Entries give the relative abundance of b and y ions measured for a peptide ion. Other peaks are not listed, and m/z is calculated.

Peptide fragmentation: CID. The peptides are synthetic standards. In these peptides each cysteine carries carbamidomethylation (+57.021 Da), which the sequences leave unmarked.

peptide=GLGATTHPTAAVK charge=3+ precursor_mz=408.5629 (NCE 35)
171.113	7 [b2]
299.171	1 [b4]
463.259	7 [y9 2+]
498.777	3 [y10 2+]
527.288	100 [y11 2+]

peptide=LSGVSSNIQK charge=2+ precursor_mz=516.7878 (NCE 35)
147.113	2 [y1]
201.123	15 [b2]
258.145	7 [b3]
275.171	4 [y2]
338.685	2 [y6 2+]
357.213	22 [b4]
388.255	4 [y3]
416.730	6 [y8 2+]
444.245	5 [b5]
460.246	7 [y9 2+]
502.298	3 [y4]
589.330	19 [y5]
645.320	1 [b7]
676.362	100 [y6]
758.404	4 [b8]
775.431	7 [y7]
832.452	58 [y8]
886.463	9 [b9]
919.484	11 [y9]

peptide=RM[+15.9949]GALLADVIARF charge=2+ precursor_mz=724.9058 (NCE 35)
605.377	100 [y5]
642.366	27 [b12 2+]
844.435	52 [b8]
904.525	3 [y8]
943.503	6 [b9]
1056.587	3 [b10]
1145.668	6 [y11]
1292.703	3 [y12]

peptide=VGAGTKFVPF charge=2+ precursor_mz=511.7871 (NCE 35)
263.139	64 [y2]
362.207	2 [y3]
429.248	8 [b9 2+]
433.742	2 [y8 2+]
462.253	2 [y9 2+]
637.371	2 [y5]
661.367	2 [b7]
738.419	2 [y6]
760.435	100 [b8]
795.440	3 [y7]
866.477	3 [y8]
923.499	2 [y9]

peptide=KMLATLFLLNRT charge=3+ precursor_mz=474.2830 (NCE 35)
252.150	10 [y4 2+]
260.143	7 [b2]
276.167	14 [y2]
308.692	21 [y5 2+]
329.701	12 [b6 2+]
373.227	29 [b3]
382.227	28 [y6 2+]
390.210	74 [y3]
403.236	33 [b7 2+]
438.769	5 [y7 2+]
444.264	10 [b4]
459.778	100 [b8 2+]
503.294	91 [y4]
516.320	41 [b9 2+]
545.312	7 [b5]
573.341	5 [b10 2+]
616.378	26 [y5]
651.392	64 [b11 2+]
658.396	31 [b6]
763.446	7 [y6]
805.464	29 [b7]
918.548	10 [b8]

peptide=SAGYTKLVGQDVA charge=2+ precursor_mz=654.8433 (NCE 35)
216.098	1 [b3]
304.150	6 [y3]
379.161	5 [b4]
432.209	3 [y4]
480.209	4 [b5]
489.230	26 [y5]
503.272	2 [b10 2+]
547.298	3 [y10 2+]
560.785	42 [b11 2+]
575.809	4 [y11 2+]
588.299	13 [y6]
608.304	6 [b6]
610.320	100 [b12 2+]
611.327	3 [y12 2+]
701.383	4 [y7]
721.388	16 [b7]
820.456	77 [b8]
829.478	7 [y8]
877.478	5 [b9]
930.525	15 [y9]
1005.536	27 [b10]
1093.589	1 [y10]
1120.563	12 [b11]
1150.610	2 [y11]

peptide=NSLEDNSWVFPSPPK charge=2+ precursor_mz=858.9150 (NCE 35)
315.166	5 [b3]
341.218	30 [y3]
428.250	5 [y4]
444.209	4 [b4]
525.303	59 [y5]
559.236	4 [b5]
672.372	100 [y6]
673.279	22 [b6]
701.836	1 [y12 2+]
758.378	14 [y13 2+]
760.311	5 [b7]
771.440	21 [y7]
801.894	2 [y14 2+]
946.390	5 [b8]
957.519	16 [y8]
1044.551	10 [y9]
1045.458	38 [b9]
1158.594	15 [y10]
1192.527	33 [b10]
1273.621	16 [y11]
1289.580	2 [b11]
1376.612	26 [b12]
1402.664	15 [y12]
1515.748	1 [y13]